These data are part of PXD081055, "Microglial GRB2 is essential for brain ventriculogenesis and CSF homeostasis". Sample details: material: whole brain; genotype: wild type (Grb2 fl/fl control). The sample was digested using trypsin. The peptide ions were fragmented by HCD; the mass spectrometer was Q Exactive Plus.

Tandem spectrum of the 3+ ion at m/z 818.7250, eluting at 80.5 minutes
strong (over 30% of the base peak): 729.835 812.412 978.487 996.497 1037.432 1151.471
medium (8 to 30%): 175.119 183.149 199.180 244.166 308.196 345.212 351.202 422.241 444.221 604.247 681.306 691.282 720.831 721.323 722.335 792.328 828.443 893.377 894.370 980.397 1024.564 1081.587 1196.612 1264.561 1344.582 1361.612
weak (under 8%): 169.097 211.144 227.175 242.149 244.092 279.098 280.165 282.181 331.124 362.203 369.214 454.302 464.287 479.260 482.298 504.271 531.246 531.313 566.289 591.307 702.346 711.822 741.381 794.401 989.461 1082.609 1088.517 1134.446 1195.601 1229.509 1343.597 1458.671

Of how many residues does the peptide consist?
Length: 24 residues.

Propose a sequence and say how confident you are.
APISLSQDPSPPLNGSTTSC[Carbamidomethyl]GPDR
Confidence: secure

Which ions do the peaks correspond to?
* 169.097 = b(2)
* 175.119 = y(1)
* 183.149 = internal PI-CO
* 211.144 = internal PI
* 244.092 = internal QD
* 282.181 = b(3)
* 308.196 = internal PPL
* 331.124 = internal SQD
* 351.202 = b(4)-H2O
* 369.214 = b(4)
* 422.241 = internal PPLN
* 444.221 = y(4)
* 454.302 = a(5)
* 464.287 = b(5)-H2O
* 479.260 = internal PPLNG
* 482.298 = b(5)
* 566.289 = internal PPLNGS
* 604.247 = y(5)
* 681.306 = y(13)++
* 691.282 = y(6)
* 720.831 = y(14)-H2O++
* 721.323 = y(14)-NH3++
* 729.835 = y(14)++
* 792.328 = y(7)
* 794.401 = b(8)-H2O
* 812.412 = b(8)
* 893.377 = y(8)
* 978.487 = b(10)-H2O
* 980.397 = y(9)
* 996.497 = b(10)
* 1037.432 = y(10)
* 1134.446 = y(11)-NH3
* 1151.471 = y(11)
* 1264.561 = y(12)
* 1343.597 = y(13)-H2O
* 1344.582 = y(13)-NH3
* 1361.612 = y(13)
* 1458.671 = y(14)